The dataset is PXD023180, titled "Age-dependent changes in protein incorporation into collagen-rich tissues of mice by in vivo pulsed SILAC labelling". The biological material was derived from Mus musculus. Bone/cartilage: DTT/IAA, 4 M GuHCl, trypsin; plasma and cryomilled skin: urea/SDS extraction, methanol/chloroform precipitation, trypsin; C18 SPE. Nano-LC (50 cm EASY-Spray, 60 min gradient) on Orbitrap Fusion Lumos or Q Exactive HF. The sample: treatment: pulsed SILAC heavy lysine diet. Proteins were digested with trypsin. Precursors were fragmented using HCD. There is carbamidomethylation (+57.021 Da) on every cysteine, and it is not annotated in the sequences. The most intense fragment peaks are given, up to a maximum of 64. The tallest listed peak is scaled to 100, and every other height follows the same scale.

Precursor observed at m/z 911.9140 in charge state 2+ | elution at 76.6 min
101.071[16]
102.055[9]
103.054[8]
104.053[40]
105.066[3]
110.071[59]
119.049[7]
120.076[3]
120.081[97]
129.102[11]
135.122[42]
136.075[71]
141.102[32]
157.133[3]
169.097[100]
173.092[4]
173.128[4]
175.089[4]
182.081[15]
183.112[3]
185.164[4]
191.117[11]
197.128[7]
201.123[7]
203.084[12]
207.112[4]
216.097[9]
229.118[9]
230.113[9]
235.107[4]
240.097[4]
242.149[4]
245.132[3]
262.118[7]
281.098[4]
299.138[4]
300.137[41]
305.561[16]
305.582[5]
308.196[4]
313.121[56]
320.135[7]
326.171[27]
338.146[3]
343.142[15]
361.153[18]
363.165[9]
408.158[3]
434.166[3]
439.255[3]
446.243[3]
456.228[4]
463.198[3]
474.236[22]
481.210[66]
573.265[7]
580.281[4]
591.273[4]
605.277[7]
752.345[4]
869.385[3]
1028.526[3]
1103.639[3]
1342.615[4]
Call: MTQIMFETFNVPAMY, 99%
Formula: C83H123N17O23S3 | Precursor mass error: -0.3 ppm | Bonds covered: 8 of 14 | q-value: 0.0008 | Precursor neutral mass: 1821.813 Da | Cleavage: one end was not made by the enzyme
Ions assigned:
* 182.081 = y1 +Y
* 313.121 = y2 +M
* 481.210 = y4 +PA
* 580.281 = y5 +V
* 361.153 = b3 +MTQ
* 474.236 = b4 +I
* 605.277 = b5 +M
* 752.345 = b6 +F
* 1342.615 = b11
* 463.198 = y4-H2O
* 343.142 = b3-H2O
* 456.228 = b4-H2O
* 446.243 = a4
* 141.102 = PA-CO internal
* 169.097 = PA internal
* 175.089 = AM-CO internal
* 197.128 = VP internal
* 203.084 = AM internal
* 230.113 = TQ internal
* 242.149 = QI internal
* 245.132 = IM internal
* 262.118 = FN internal
* 300.137 = PAM internal
* 363.165 = TFN internal
* 408.158 = MFE internal
* 101.071 = Imm-Q
* 102.055 = Imm-E
* 104.053 = Imm-M
* 120.081 = Imm-F
* 136.075 = Imm-Y